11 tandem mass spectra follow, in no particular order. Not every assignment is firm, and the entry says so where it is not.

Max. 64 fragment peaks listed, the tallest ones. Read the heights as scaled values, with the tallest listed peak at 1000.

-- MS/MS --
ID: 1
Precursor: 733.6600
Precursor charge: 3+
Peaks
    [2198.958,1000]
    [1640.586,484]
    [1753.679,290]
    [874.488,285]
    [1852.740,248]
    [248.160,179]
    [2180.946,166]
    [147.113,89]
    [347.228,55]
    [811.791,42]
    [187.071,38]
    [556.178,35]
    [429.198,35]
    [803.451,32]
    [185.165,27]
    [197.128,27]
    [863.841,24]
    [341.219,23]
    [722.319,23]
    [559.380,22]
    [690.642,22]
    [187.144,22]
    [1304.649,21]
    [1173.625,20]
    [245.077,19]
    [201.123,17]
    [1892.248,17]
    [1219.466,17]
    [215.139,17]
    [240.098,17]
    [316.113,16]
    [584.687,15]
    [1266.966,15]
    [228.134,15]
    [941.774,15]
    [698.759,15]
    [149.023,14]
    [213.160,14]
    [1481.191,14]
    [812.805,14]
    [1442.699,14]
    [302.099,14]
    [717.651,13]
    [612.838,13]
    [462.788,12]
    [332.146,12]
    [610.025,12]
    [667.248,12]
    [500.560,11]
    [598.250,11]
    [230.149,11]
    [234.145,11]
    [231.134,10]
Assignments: 2198.96 [precursor], 1640.59 [b14], 1753.68 [b15], 874.49 [y8], 1852.74 [b16], 248.16 [y2], 147.11 [y1], 347.23 [y3], 187.07 [GE internal], 429.20 [IAED internal], 803.45 [y7], 185.17 [LV-CO internal], 559.38 [y5], 245.08 [ED internal], 201.12 [VT internal], 215.14 [y4-NH3++], 316.11 [AED internal], 213.16 [LV internal], 302.10 [GED internal], 230.15 [y2-H2O], 231.13 [y2-NH3]
Match: SGEDEQQEQT[Phospho]IAEDLVVTK
Reliability: low
Alternatives: S[Phospho]GEDEQQEQTIAEDLVVTK [very low]
The site of the modification is ambiguous.
Measured neutral mass: 2197.958 Da

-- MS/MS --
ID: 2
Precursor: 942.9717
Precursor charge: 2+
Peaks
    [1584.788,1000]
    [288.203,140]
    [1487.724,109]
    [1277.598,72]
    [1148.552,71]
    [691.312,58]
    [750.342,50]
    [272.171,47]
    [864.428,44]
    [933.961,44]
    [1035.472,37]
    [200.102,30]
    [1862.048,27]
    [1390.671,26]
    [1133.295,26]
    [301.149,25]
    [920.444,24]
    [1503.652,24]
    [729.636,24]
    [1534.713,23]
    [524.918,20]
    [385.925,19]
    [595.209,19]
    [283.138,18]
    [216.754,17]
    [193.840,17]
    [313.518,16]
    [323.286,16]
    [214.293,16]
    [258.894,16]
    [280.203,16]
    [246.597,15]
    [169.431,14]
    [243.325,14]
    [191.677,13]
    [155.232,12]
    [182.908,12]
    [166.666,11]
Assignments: 1584.79 [y13], 288.20 [y2], 1487.72 [y12], 1277.60 [y10], 1148.55 [y9], 750.34 [y5], 933.96 [precursor-H2O++], 1035.47 [y8], 200.10 [b2], 1390.67 [y11], 301.15 [b3], 920.44 [y7], 283.14 [b3-H2O]
Match: QATPPIELDAVW[Dioxidation]EDIR
Reliability: high
Mods: dioxidation on W12
Molecular formula: C83H129N21O29
Cleavages seen: 10 of 15
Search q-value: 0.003
Organism: Mus musculus
Measured neutral mass: 1883.929 Da

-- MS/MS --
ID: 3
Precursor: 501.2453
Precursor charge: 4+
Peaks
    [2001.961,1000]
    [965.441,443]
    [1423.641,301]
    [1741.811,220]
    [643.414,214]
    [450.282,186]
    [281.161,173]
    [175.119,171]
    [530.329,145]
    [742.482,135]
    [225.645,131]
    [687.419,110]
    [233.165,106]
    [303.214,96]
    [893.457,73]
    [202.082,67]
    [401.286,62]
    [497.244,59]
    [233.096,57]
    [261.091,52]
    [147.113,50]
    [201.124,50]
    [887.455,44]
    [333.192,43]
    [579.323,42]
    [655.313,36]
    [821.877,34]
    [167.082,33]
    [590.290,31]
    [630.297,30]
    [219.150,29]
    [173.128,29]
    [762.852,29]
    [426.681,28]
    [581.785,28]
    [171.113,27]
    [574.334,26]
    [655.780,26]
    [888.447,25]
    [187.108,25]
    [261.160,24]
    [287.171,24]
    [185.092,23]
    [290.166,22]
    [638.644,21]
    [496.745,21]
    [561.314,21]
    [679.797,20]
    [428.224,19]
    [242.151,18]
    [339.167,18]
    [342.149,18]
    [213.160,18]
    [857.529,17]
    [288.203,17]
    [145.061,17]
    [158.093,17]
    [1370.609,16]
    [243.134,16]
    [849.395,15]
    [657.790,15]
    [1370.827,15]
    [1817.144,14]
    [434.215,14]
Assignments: 2001.96 [precursor], 965.44 [b9], 1423.64 [b13], 1741.81 [y15], 450.28 [y3], 281.16 [y4-H2O++], 175.12 [y1], 225.65 [y3++], 233.17 [a2], 303.21 [y2], 579.32 [y4], 821.88 [y14++], 630.30 [y16+++], 261.16 [b2], 290.17 [y4++], 496.75 [precursor-H2O++++], 561.31 [y4-H2O], 679.80 [y11++], 339.17 [y5-NH3++], 158.09 [y1-NH3]
Match: LFVGNLPADITEDEFKR + a calcium ion in place of two protons (+37.947 Da) (site open)
Reliability: high
Organism: Mus musculus
Measured neutral mass: 2000.952 Da

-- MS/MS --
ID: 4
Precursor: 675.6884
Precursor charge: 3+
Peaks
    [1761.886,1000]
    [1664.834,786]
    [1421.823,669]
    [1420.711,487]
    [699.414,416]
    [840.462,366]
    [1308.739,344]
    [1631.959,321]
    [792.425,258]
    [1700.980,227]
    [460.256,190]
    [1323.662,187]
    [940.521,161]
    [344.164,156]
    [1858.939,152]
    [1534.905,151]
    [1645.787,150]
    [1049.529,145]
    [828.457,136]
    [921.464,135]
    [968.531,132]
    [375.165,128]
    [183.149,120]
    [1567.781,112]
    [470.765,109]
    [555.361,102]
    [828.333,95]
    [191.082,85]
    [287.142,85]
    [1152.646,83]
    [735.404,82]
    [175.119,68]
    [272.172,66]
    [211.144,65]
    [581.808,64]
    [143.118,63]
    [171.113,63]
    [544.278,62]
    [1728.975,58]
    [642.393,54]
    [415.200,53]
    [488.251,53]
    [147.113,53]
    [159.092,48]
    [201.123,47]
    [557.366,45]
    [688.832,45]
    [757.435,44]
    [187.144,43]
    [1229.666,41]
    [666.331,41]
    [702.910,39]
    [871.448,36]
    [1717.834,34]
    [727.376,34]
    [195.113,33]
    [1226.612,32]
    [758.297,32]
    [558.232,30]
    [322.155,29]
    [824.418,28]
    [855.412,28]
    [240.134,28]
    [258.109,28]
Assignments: none made
Match: none found
Measured neutral mass: 2024.043 Da

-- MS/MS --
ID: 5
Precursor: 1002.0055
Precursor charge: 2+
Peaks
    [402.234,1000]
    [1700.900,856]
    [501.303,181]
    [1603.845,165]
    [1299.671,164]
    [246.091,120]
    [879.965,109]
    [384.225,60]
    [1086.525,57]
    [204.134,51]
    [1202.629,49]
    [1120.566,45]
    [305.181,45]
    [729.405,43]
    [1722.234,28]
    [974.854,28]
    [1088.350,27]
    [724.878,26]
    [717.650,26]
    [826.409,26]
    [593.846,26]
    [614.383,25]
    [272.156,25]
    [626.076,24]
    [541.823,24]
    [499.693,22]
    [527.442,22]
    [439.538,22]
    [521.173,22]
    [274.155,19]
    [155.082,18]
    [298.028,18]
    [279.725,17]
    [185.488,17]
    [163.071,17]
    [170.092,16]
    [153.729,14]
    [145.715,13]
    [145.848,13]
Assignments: 402.23 [y4], 1700.90 [y16], 501.30 [y5], 1603.85 [y15], 246.09 [b2], 384.23 [y4-H2O], 204.13 [y2], 305.18 [y3], 614.38 [y6], 155.08 [GP internal]
Match: NMGPPGGLQEFNFIVPTGK
Reliability: high
Mods: none
Molecular formula: C91H139N23O26S
Cleavages seen: 8 of 18
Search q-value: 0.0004
Organism: Mus musculus
Measured neutral mass: 2001.996 Da

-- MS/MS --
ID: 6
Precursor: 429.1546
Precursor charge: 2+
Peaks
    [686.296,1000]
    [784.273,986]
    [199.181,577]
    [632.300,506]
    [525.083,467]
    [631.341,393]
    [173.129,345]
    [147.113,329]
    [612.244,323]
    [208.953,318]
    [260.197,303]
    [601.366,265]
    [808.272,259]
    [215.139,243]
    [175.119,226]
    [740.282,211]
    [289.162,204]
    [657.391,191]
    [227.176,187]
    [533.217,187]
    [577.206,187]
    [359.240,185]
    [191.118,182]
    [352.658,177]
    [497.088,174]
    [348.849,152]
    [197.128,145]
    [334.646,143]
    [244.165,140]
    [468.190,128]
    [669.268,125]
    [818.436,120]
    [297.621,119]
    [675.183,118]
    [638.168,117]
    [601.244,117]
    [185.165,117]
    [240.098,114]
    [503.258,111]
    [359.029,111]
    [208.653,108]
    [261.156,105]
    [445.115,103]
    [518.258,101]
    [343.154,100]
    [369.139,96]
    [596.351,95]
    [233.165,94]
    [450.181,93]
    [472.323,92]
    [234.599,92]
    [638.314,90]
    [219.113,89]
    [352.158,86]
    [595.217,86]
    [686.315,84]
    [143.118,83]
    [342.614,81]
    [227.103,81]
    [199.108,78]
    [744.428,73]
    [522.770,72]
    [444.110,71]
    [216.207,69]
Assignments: none made
Match: not identified
Measured neutral mass: 856.295 Da

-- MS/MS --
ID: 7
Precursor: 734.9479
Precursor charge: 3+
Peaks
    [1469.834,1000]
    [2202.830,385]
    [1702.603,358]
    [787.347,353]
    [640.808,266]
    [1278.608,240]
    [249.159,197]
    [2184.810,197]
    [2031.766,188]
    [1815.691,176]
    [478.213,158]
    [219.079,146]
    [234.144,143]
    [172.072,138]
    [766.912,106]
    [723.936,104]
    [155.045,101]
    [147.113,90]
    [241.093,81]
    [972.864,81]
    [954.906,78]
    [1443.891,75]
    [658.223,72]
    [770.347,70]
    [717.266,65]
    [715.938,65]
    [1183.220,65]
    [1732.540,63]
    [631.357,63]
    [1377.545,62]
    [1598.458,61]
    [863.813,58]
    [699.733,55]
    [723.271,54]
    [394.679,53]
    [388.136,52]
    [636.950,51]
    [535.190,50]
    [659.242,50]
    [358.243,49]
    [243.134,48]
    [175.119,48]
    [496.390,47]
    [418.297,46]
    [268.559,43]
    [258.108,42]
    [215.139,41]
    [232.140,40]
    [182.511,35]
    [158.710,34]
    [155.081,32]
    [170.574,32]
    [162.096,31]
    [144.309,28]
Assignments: 2202.83 [precursor], 1702.60 [y15], 787.35 [y7], 2031.77 [y18], 1815.69 [y16], 478.21 [y4], 234.14 [y2], 172.07 [b2], 155.05 [b2-NH3], 147.11 [y1], 241.09 [b3-H2O], 972.86 [y17++], 715.94 [y19+++], 1377.55 [y12]
Match: GNSELSEAENMDTPPDDESK plus a calcium ion in place of two protons (+37.947 Da), site not determined
Reliability: low
Measured neutral mass: 2201.822 Da

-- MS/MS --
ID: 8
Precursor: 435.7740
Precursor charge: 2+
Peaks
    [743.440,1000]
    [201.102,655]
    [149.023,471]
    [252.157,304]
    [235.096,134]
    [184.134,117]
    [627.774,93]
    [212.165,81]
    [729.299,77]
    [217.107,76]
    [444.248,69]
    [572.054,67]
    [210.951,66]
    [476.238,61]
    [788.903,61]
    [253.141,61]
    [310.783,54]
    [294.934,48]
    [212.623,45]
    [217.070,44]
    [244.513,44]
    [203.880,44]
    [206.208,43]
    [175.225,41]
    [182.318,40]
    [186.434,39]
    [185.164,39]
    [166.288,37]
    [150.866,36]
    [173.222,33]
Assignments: 444.25 [y4]
Match: VAKKPAEK
Reliability: low
Measured neutral mass: 869.533 Da

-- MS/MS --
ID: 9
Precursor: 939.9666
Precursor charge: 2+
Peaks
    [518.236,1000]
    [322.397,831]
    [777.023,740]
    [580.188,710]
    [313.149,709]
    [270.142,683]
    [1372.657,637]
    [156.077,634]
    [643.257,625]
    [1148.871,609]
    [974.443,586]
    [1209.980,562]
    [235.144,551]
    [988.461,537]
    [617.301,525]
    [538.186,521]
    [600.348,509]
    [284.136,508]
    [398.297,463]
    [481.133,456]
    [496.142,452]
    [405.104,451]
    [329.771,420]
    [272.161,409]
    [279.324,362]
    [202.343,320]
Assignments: 518.24 [y4], 156.08 [y1], 617.30 [y5], 284.14 [y2], 272.16 [b3]
Match: AVTTGLQEYVEAVSFQH
Reliability: moderate
Measured neutral mass: 1877.919 Da

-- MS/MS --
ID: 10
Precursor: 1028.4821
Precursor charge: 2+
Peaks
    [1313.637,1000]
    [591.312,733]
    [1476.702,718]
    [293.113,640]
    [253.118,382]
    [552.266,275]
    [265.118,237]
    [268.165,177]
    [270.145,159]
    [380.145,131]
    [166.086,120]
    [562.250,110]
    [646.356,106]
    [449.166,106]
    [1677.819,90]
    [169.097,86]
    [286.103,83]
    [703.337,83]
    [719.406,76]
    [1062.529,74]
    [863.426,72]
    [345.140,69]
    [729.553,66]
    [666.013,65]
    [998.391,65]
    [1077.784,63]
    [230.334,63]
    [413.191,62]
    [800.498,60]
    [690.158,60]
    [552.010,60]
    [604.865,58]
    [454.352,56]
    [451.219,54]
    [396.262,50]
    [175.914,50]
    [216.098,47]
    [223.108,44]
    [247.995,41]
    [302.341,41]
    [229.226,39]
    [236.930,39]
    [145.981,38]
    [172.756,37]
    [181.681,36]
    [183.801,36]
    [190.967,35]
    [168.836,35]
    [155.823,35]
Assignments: 1313.64 [y12], 591.31 [y6], 1476.70 [y13], 293.11 [b2], 253.12 [y2], 265.12 [a2], 268.17 [PAV internal], 380.15 [b3], 166.09 [y1], 562.25 [b5-H2O], 449.17 [b4-H2O], 169.10 [PA internal], 719.41 [y7], 345.14 [SQE internal], 451.22 [SSLY internal], 396.26 [KPAV internal], 216.10 [SQ internal]
Match: YESSLYSQEYSKPAVASF
Reliability: high
Mods: none
Molecular formula: C94H134N20O32
Cleavages seen: 8 of 17
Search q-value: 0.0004
Organism: Mus musculus
Measured neutral mass: 2054.950 Da

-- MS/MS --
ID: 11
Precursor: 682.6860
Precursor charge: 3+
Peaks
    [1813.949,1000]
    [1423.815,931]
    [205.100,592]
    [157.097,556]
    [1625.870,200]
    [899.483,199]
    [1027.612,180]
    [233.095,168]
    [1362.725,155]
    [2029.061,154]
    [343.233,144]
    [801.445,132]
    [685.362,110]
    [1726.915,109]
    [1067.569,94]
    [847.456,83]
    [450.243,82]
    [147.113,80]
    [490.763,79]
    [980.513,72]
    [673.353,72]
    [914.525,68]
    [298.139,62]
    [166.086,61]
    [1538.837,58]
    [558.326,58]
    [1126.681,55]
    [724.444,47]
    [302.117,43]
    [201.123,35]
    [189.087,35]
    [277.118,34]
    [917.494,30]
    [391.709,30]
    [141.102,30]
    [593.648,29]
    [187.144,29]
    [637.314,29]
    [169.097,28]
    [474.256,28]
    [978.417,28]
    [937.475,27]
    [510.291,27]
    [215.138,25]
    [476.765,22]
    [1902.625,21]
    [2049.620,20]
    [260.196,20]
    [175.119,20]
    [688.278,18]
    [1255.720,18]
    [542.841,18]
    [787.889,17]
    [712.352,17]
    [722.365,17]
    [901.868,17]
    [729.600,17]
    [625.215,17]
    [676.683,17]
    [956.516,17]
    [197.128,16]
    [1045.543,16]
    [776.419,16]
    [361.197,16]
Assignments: 1813.95 [y17], 1423.82 [y13], 205.10 [a2], 1625.87 [y15], 1027.61 [y9], 233.10 [b2], 343.23 [y3], 801.45 [y7], 1726.92 [y16], 147.11 [y1], 673.35 [y6], 914.53 [y8], 298.14 [PAE internal], 1538.84 [y14], 558.33 [y5], 1126.68 [y10], 302.12 [b3-H2O], 189.09 [ST internal], 141.10 [PA-CO internal], 169.10 [PA internal], 510.29 [PAEVL internal], 1255.72 [y11], 676.68 [precursor-H2O+++], 197.13 [PV internal]
Match: TMSTSDPAEVLIKN[Deamidated]SQPVK
Reliability: high
Alternatives: TMSTSDPAEVLIKNSQ[Deamidated]PVK [very low]
The site of the modification is ambiguous.
Mods: deamidation on N14
Molecular formula: C87H148N22O32S
Cleavages seen: 14 of 18
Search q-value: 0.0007
Organism: Mus musculus
Measured neutral mass: 2045.036 Da

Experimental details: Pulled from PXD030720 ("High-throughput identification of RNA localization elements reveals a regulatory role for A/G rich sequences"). Sample source (organism): Mus musculus. The study identifies RNA sequence elements in mouse 3′ UTRs that direct transcripts to neurites, using a massively parallel reporter assay in neuronal cell lines. Proteins binding the identified localization elements were found by pull-down with desthiobiotinylated RNA probes from lysates of differentiated CAD or N2a cells, followed by LC-MS/MS. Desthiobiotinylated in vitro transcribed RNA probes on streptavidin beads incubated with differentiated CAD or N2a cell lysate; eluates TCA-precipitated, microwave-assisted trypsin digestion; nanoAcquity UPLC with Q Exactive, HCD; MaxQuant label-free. The protein sample was treated with trypsin for digestion. Data acquired on Q Exactive HF. Fragments with a clear isotope pattern were recalculated as singly charged ions.